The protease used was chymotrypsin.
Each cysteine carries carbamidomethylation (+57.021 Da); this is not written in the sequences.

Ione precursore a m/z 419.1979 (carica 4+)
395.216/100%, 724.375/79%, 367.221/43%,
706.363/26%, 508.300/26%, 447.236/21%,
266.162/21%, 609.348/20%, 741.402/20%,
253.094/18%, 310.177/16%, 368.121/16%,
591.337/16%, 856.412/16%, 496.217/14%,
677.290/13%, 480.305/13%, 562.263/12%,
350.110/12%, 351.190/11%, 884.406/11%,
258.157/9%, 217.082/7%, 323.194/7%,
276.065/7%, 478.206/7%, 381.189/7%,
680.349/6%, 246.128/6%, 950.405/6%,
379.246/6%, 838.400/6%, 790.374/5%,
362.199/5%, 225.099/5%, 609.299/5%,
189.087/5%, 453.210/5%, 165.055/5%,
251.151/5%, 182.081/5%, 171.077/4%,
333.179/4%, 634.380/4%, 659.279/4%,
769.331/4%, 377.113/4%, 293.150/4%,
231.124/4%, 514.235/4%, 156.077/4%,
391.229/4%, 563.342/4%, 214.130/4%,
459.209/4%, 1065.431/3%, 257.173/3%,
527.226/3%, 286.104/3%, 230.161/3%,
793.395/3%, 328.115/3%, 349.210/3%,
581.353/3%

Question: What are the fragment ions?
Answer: {"y1": 182.081, "y2": 310.177, "y3": 447.236, "y4": 562.263, "y5": 677.290, "y6": 790.374, "y7": 950.405, "y8": 1065.431, "b2": 258.157, "b3": 395.216, "b4": 508.300, "b5": 609.348, "b6": 724.375, "b7": 884.406, "y2-NH3": 293.150, "y5-H2O": 659.279, "b5-H2O": 591.337, "b6-H2O": 706.363, "a2": 230.161, "a3": 367.221, "a4": 480.305, "a5": 581.353, "a7": 856.412, "internal TD-CO": 189.087, "internal TD": 217.082, "internal DH-CO": 225.099, "internal HL": 251.151, "internal DH": 253.094, "internal HK": 266.162, "internal DC": 276.065, "internal DDH": 368.121, "internal TDC": 377.113, "internal DHK": 381.189, "internal DDHK": 496.217}

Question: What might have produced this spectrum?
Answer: RTHLTDCLDDHKY (0.99)

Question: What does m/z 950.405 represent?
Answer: The ion y7 gives the peak at m/z 950.405; it corresponds to the last 7 residues (CLDDHKY), charge 1+.

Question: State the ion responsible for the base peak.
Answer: The peak at m/z 395.216 belongs to b3, i.e. the first 3 residues (RTH), charge 1+.